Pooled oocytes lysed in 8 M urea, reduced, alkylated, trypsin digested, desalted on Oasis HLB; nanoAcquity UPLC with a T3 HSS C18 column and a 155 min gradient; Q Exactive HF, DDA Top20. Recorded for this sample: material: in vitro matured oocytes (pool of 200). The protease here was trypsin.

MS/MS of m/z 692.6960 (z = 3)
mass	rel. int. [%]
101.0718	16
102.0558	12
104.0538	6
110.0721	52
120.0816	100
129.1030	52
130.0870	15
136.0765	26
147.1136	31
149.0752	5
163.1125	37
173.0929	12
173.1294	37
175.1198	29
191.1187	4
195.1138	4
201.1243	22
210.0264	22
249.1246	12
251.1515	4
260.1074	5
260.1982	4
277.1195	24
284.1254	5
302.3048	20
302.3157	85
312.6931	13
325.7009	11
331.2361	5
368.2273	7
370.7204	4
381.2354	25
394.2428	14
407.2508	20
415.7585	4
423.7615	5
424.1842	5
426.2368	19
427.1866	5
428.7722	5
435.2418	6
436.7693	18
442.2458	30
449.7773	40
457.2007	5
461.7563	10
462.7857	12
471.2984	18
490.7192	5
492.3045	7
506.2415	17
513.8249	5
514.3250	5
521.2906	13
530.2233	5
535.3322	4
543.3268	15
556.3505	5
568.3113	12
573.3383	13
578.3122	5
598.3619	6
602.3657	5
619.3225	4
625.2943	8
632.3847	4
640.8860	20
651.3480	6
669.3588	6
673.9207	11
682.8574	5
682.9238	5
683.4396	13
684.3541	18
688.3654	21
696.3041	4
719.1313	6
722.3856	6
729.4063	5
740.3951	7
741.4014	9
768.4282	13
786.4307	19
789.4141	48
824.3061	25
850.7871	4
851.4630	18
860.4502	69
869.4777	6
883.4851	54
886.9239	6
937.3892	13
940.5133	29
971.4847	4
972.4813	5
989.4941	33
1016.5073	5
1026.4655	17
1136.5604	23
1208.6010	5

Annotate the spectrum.
y1 at 147.1136; y2 at 260.1982; y3 at 331.2361; y5 at 573.3383; y6 at 688.3654; y7 at 789.4141; y8 at 860.4502; y9 at 989.4941; y10 at 1136.5604; b2 at 201.1243; b8 at 768.4282; b9 at 869.4777; b9^2 at 435.2418; b10 at 940.5133; y1-18 at 129.1030; y1-17 at 130.0870; y9-18 at 971.4847; b4-18 at 368.2273; b9-18 at 851.4630; b9-18^2 at 426.2368; b10-18^2 at 461.7563; a2 at 173.1294; Q immonium at 101.0718; E immonium at 102.0558; F immonium at 120.0816; y9-18 M+1 at 972.4813

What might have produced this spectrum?
TVKGPDGLTAFEATDNQAIK (0.99)

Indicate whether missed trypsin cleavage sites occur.
Missed after K3; count 1.

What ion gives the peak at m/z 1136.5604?
The identity of the m/z 1136.5604 peak is y10: the last 10 residues (FEATDNQAIK), charge 1+.

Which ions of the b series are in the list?
b2, b8, b9 and b10.

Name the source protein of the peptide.
Myotrophin (MTPN, Q3T0F7), residues 95 to 114.